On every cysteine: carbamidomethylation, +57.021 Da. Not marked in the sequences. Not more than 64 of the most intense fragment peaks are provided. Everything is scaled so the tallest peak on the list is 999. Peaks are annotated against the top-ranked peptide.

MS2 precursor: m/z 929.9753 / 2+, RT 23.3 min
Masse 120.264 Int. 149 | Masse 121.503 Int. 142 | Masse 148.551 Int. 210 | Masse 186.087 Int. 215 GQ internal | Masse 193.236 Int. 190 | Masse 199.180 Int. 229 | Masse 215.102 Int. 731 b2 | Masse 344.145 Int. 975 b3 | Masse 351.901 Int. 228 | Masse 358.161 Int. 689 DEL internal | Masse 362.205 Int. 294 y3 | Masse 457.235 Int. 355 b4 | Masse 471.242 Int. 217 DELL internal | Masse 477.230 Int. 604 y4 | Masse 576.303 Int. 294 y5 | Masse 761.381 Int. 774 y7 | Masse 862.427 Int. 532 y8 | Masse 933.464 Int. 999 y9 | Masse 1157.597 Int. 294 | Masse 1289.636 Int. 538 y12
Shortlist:
- VDELLDQLATGQVDSQK (99%)
Modified residues: none | Monoisotopic mass: 1857.9320 Da | Precursor mass error: +2.2 ppm | Bond coverage: 10 of 16 | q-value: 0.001 | Protein match: Developmental pluripotency associated 2 L homeolog isoform X1 (dppa2.L, A0A8J0U3V4) | Position in protein: 219-235 | Stretches of unproven order: V1-D2, D6-L8, G11-Q12, S15-K17

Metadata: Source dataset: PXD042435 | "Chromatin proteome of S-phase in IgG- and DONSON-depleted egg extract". The sample was obtained from Xenopus laevis. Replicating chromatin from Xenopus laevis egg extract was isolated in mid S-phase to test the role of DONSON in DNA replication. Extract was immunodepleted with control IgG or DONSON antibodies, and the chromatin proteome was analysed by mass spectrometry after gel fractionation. Recorded for this sample: material: egg extract replicating chromatin; fraction: band 10. The digestion used trypsin. For these measurements the instrument was Orbitrap Fusion Lumos.